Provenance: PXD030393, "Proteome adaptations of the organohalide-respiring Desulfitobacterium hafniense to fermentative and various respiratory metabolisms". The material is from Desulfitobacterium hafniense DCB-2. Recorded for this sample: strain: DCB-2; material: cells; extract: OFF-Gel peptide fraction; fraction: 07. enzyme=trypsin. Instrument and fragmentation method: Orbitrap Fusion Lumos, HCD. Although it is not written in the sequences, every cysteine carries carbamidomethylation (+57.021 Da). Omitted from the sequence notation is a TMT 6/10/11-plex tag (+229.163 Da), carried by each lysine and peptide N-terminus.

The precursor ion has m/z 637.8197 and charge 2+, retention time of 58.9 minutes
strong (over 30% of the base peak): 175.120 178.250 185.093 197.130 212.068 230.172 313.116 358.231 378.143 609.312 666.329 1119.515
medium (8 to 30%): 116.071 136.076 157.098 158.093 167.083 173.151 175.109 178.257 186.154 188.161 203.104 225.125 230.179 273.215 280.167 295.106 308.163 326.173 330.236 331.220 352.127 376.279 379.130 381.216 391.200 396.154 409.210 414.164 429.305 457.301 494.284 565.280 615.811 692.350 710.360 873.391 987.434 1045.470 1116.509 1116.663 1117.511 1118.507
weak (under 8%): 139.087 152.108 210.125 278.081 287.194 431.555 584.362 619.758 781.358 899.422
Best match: TYDTM[Dioxidation]NLR
P(correct): 0.90
Runners-up: none
Modified residues: dioxidation on M5
Theoretical neutral mass: 1273.6175 Da
Matched intensity: 30%
Bond coverage: 7 of 7
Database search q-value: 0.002
Species: Desulfitobacterium hafniense
Matched peaks: immonium Y 136.076, y1-NH3 158.093, y1 175.120, tag ion 230.172, b1 331.220, int TM[Dioxidation]N 379.130, b2 494.284, y4 565.280, b3 609.312, y5 666.329, b4-H2O 692.350, b4 710.360, y6 781.358, b5 873.391, b6 987.434